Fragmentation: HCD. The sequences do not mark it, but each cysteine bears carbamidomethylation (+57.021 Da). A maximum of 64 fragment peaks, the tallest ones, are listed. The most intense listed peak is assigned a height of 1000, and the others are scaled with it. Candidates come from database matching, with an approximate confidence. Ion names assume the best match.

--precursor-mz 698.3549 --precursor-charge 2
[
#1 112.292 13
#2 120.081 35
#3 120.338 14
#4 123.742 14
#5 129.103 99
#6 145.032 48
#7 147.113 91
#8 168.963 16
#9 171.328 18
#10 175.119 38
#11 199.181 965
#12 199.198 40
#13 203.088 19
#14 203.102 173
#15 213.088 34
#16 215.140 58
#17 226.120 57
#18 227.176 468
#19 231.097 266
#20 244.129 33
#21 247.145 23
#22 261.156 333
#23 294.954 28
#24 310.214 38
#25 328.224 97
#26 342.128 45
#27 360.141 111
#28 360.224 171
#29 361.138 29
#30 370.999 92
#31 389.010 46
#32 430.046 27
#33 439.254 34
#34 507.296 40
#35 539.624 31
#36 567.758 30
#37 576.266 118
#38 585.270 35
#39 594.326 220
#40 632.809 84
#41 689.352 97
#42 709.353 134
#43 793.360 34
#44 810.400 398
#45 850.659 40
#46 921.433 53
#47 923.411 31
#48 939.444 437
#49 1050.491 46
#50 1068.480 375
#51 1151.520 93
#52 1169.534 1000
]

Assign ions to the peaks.
147.113  y1
261.156  y2
360.224  y3
507.296  y4
594.326  y5
709.353  y6
810.400  y7
939.444  y8
1068.480  y9
1169.534  y10
585.270  y10(2+)
227.176  b2
328.224  b3
129.103  y1-H2O
244.129  y2-NH3
921.433  y8-H2O
1151.520  y10-H2O
576.266  y10-H2O(2+)
632.809  y11-H2O(2+)
310.214  b3-H2O
439.254  b4-H2O
199.181  a2
689.352  precursor-H2O(2+)
203.102  int. TE-CO
213.088  int. TE-H2O
215.140  int. LT
231.097  int. TE
247.145  int. FV
342.128  int. TEE-H2O
360.141  int. TEE
120.081  immonium F

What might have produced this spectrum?
LLTEETDSFVNK (prob. 0.99)

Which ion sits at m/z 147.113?
For m/z 147.113, the assignment is y1: the last residue (K), charge 1+.

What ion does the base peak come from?
The ion observed at m/z 1169.534 is y10. It represents the last 10 residues (TEETDSFVNK), charge 1+.

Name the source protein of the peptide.
Tubulin polyglutamylase complex subunit 2 (TPGS2, Q68CL5), residues 234 to 245.